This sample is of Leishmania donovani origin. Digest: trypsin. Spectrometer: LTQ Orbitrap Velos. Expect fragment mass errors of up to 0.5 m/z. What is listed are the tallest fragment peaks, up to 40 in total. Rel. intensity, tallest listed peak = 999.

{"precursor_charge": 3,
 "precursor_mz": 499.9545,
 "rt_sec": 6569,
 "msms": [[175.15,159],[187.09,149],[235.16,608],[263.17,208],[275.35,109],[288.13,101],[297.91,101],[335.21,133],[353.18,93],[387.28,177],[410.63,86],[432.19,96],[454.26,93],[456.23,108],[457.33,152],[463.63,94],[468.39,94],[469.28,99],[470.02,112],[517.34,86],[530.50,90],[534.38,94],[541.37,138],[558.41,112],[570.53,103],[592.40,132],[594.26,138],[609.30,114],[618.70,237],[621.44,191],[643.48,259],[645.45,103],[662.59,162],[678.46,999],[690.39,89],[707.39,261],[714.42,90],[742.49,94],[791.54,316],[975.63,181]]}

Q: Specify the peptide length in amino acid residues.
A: Number of residues: 13.

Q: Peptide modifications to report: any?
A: No, nothing to report.

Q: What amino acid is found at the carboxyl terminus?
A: R = arginine.

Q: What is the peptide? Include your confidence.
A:
#1 YVGHHLIGSFVLR 99%

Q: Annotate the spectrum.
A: y1 (175.15) | a2 (235.16) | b2 (263.17) | y2 (288.13) | b5²⁺ (297.91) | y3 (387.28) | b7²⁺ (410.63) | b4 (457.33) | y4-NH3 (517.34) | y4 (534.38) | b5 (594.26) | y11²⁺ (618.70) | y5 (621.44) | b12²⁺ (662.59) | y6 (678.46) | b6 (707.39) | y7 (791.54)

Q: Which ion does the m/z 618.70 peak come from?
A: m/z: 618.70 | Ion: y11²⁺ | Description: the last 11 residues (GHHLIGSFVLR), charge 2+

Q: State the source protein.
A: Uncharacterized protein (LDBPK_365330, E9BUP1), residues 727 to 739; it is shared, with other genes numbering 4.

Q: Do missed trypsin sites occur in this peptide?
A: No missed sites.

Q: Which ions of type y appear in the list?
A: y1, y2, y3, y4, y5, y6, y7 and y11.